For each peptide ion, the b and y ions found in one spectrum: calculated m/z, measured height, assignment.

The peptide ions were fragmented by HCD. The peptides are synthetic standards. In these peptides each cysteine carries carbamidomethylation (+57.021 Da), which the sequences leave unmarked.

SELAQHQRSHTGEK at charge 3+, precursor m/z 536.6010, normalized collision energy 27
760.882(5.0) <y13(2+)>;
731.345(11.0) <b13(2+)>;
696.361(100.0) <y12(2+)>;
666.824(1.0) <b12(2+)>;
666.321(1.0) <b6>;
639.819(52.0) <y11(2+)>;
604.300(13.0) <y10(2+)>;
587.789(1.0) <b10(2+)>;
540.271(12.0) <y9(2+)>;
471.741(5.0) <y8(2+)>;
434.225(2.0) <y4>;
407.712(2.0) <y7(2+)>;
401.203(2.0) <b4>;
333.177(1.0) <y3>;
330.166(6.0) <b3>;
217.082(32.0) <b2>;
147.113(4.0) <y1>

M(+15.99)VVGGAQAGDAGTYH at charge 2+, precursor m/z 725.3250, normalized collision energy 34
1203.539(19.0) <y13>;
1104.470(36.0) <y12>;
1047.449(9.0) <y11>;
1030.462(2.0) <b12>;
990.428(6.0) <y10>;
919.390(5.0) <y9>;
791.332(25.0) <y8>;
720.295(27.0) <y7>;
663.273(8.0) <y6>;
659.318(1.0) <b7>;
602.273(2.0) <y13(2+)>;
548.246(42.0) <y5>;
531.260(4.0) <b6>;
477.209(28.0) <y4>;
460.222(3.0) <b5>;
420.188(12.0) <y3>;
403.201(3.0) <b4>;
346.180(80.0) <b3>;
319.140(40.0) <y2>;
247.111(100.0) <b2>;
156.077(75.0) <y1>

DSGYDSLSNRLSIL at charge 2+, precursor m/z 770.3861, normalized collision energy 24
1408.670(3.3) <b13>;
1337.706(2.2) <y12>;
1295.586(35.5) <b12>;
1280.684(4.4) <y11>;
1208.554(25.6) <b11>;
1117.621(63.3) <y10>;
1095.470(16.7) <b10>;
1002.594(45.6) <y9>;
939.369(1.1) <b9>;
915.562(28.9) <y8>;
825.326(6.7) <b8>;
802.478(100.0) <y7>;
738.294(21.1) <b7>;
715.446(28.9) <y6>;
712.873(2.2) <y13(2+)>;
704.839(34.4) <b13(2+)>;
669.357(8.9) <y12(2+)>;
648.297(67.8) <b12(2+)>;
640.846(5.6) <y11(2+)>;
625.210(16.7) <b6>;
604.781(20.0) <b11(2+)>;
601.403(13.3) <y5>;
559.314(1.1) <y10(2+)>;
548.239(22.2) <b10(2+)>;
538.178(32.2) <b5>;
445.302(7.8) <y4>;
423.151(33.3) <b4>;
332.218(14.4) <y3>;
260.088(13.3) <b3>;
245.186(63.3) <y2>;
203.066(11.1) <b2>;
132.102(8.9) <y1>